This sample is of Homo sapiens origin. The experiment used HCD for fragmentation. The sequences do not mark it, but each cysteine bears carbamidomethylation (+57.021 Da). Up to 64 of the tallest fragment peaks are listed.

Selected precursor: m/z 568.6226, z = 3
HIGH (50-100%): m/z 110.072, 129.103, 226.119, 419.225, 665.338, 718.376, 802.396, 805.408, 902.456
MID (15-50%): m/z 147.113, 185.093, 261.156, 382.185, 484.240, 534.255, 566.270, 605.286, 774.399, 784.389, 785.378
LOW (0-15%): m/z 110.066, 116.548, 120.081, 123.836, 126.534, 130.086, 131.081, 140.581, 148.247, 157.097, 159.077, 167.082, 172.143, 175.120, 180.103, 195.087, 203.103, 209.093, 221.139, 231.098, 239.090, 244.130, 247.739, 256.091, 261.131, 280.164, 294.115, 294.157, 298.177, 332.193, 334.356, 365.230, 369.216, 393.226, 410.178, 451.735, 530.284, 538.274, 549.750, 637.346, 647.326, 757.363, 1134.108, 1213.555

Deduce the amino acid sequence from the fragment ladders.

The precursor m/z of 568.6226 at charge 3+ translates to a neutral mass of 1702.846 Da.

y-ion ladder, read starting at the C-terminus, from H2O plus a proton (19.018):
y1 147.113: +128.095 = K
y2 261.156: +114.043 = N
y3 332.193: +71.037 = A
y4 419.225: +87.032 = S
y5 534.255: +115.030 = D
y6 605.286: +71.031 = A
y7 718.376: +113.090 = L/I
y8 805.408: +87.032 = S
y9 902.456: +97.048 = P
Between the last y ion and the whole peptide (MH+): 801.40 = a stretch that the mass alone does not identify

b-ion series, N-terminus onward, starting at 1.007 (a proton):
b2 159.077: +158.070 = maybe A + S, or G + T; order not shown
b4 410.178: +251.101 = maybe H + N; order not shown
b? 566.270: +156.092 = maybe R, or G + V; order not shown
b? 665.338: +99.068 = V
b? 802.396: +137.058 = H

Partial sequence: [158.070][251.101][156.092]VHPSLADSANK. L stands for leucine or isoleucine, which have the same mass.

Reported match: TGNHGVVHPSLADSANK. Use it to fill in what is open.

- TG: calculated 158.069, observed 158.070
- NH: calculated 251.102, observed 251.101
- GV: calculated 156.090, observed 156.092
The peptide's calculated mass is 1702.839 Da.

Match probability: 99%
Peak annotations: 110.072 [Imm-H] | 129.103 [y1-H2O] | 130.086 [y1-NH3] | 131.081 [y2(2+)] | 147.113 [y1] | 157.097 [int(GV)] | 159.077 [b2] | 167.082 [int(PS-H2O)] | 185.093 [int(PS)] | 195.087 [int(HG)] | 244.130 [y2-NH3] | 256.091 [b3-NH3] | 261.156 [y2] | 280.164 [int(PSL-H2O)] | 294.157 [int(HGV)] | 298.177 [int(PSL)] | 332.193 [y3] | 369.216 [int(PSLA)] | 382.185 [a4] | 393.226 [int(HGVV)] | 410.178 [b4] | 419.225 [y4] | 451.735 [y9(2+)] | 484.240 [int(PSLAD)] | 534.255 [y5] | 538.274 [a6] | 566.270 [b6] | 605.286 [y6] | 637.346 [a7] | 647.326 [b7-H2O] | 665.338 [b7] | 718.376 [y7] | 774.399 [a8] | 784.389 [b8-H2O] | 785.378 [b8-NH3] | 802.396 [b8] | 805.408 [y8] | 902.456 [y9]